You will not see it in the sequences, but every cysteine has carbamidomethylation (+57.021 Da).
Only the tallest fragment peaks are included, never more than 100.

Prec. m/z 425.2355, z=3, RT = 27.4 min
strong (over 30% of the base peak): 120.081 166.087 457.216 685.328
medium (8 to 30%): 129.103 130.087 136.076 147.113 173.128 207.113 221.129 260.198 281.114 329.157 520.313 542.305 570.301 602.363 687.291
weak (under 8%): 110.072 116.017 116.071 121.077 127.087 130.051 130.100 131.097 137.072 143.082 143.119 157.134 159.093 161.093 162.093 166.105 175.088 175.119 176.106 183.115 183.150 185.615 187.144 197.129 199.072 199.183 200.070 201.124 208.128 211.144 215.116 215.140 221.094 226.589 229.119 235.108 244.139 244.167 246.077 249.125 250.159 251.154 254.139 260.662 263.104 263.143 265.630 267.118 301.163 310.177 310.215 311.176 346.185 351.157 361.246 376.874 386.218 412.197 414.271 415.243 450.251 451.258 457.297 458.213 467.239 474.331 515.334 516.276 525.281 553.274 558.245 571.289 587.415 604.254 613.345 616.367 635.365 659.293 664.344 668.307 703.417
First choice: SRGPCEIITLK
Estimated probability: 90%
Elemental formula: C54H96N16O17S; Theoretical neutral mass: 1272.6860 Da; Error: -1.0 ppm; Neutral mass: 1272.685 Da; Stretches of unproven order: S1-R2, P4-C5
Fragment matches:
y1-H2O+	129.103
y1+	147.113
y1-NH3+	130.087
y2+	260.198
b6+	687.291
y4+	474.331
y3+	361.246
b3+	301.163
b5+	558.245
a6+	659.293
y5+	587.415
b2+	244.139
Probable co-eluting peptide: RGDQLDF (2+, m/z 425.71): y1+ 166.087, y2+ 281.114, b3+ 329.157, b4+ 457.216, b5+ 570.301, b6+ 685.328

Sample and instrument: Origin (species): Arabidopsis thaliana. Experimental condition: strain: Col-0; genotype: wild type; treatment: 15N metabolic labelling. Proteins were digested with trypsin. Recorded with HCD fragmentation (instrument: Orbitrap Exploris 240).